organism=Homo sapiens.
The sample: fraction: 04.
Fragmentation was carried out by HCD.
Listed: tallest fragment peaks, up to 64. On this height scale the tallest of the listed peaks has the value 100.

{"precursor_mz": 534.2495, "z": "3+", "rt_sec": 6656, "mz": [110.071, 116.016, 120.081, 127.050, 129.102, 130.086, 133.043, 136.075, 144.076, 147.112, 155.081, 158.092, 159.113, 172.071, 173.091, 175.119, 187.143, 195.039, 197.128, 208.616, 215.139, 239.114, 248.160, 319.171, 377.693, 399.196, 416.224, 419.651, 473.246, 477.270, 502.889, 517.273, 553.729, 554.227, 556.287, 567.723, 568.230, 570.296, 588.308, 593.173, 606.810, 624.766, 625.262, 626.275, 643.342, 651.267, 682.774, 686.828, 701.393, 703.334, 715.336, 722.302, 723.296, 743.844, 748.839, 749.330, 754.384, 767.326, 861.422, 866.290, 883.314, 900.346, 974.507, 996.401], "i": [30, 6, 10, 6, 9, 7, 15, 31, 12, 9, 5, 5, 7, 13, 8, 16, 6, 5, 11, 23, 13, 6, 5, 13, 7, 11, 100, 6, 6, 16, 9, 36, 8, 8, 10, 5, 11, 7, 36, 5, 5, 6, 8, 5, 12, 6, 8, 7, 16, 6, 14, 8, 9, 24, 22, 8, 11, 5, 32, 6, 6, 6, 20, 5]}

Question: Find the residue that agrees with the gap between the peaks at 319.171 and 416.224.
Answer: The gap amounts to 97.053; the matching residue is proline (P) at residue mass 97.053.

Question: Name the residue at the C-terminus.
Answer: The residue is arginine (R).

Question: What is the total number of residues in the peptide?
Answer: Peptide length = 15 residues.

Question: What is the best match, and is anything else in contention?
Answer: NGGC(cam)THLC(cam)LATPGSR (99%)

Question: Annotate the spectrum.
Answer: y4 (416.224), y6 (588.308), y5 (517.273), y8 (861.422), imm(H) (110.071), y14++ (743.844), y4++ (208.616), y9 (974.507), y7 (701.393), y1 (175.119), imm(C(cam)) (133.043), y13++ (715.336), b2 (172.071), y3 (319.171), a2 (144.076), y4-NH3 (399.196), y10++ (556.287), b7-H2O (722.302), internal AT (173.091), y12++ (686.828), y6-H2O (570.296), b8 (900.346), internal TH (239.114), b8-NH3 (883.314), b9-NH3 (996.401), y11++ (606.810), y1-NH3 (158.092), internal PG (155.081)

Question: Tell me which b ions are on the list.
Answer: b2 and b8.

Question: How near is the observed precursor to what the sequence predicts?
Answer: Theory gives m/z 534.2488; the error is then +1.3 ppm.